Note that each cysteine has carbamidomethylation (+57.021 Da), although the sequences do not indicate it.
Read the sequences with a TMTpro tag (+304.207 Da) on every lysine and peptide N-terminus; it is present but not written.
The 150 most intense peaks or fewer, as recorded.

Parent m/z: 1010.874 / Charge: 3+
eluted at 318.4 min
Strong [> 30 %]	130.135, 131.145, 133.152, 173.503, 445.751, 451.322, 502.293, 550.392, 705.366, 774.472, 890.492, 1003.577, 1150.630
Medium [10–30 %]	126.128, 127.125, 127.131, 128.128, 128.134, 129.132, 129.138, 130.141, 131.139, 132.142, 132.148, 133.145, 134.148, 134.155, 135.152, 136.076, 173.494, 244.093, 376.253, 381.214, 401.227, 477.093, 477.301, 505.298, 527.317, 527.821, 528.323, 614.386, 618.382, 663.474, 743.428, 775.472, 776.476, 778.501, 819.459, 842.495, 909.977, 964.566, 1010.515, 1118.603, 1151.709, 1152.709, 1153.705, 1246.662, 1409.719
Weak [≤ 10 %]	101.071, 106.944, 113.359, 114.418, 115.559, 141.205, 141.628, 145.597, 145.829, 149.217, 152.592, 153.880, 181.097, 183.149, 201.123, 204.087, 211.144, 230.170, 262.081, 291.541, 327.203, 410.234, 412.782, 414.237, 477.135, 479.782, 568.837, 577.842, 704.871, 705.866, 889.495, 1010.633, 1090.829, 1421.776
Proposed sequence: AEISNAIDQYVTGTIGEGEDLVK - 0.99
Modified residues: only the fixed ones | Formula: C120[13C]14H218N28[15N]4O46 | Theoretical neutral mass: 3029.6054 Da | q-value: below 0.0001 | Source protein: Bifunctional purine biosynthesis protein ATIC (Atic, Q9CWJ9) | Location: 485-507 | Species: Mus musculus | Order not shown by the fragments: S4-N5, V11-T12, G13-I15, G16-E17, G18-E19
Peaks accounted for:
mz,ion
101.071,imm Q
126.128,reporter ion
127.125,reporter ion
127.131,reporter ion
128.128,reporter ion
128.134,reporter ion
129.132,reporter ion
129.138,reporter ion
130.135,reporter ion
130.141,reporter ion
131.139,reporter ion
131.145,reporter ion
132.142,reporter ion
132.148,reporter ion
133.145,reporter ion
133.152,reporter ion
134.148,reporter ion
134.155,reporter ion
135.152,reporter ion
136.076,imm Y
201.123,int IS
244.093,int DQ
376.253,b1
451.322,y1
477.301,a2
505.298,b2
550.392,y2
618.382,b3
663.474,y3
778.501,y4
819.459,b5
890.492,b6
964.566,y6
1003.577,b7
1118.603,b8
1150.630,y8
1246.662,b9
1409.719,b10
1421.776,y11
Likely also present: ATPLSPTVTLSMSADVPLVVEYK, charge 3, m/z 1009.57; its peaks: y2 614.386, y3 743.428, b5 774.472, y4 842.495, y7 1151.709

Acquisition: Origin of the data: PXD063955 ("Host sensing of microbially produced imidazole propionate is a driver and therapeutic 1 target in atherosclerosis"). The sample comes from Mus musculus. Proteins were proteolysed with trypsin. Fragmentation by HCD; spectra measured on Orbitrap Fusion.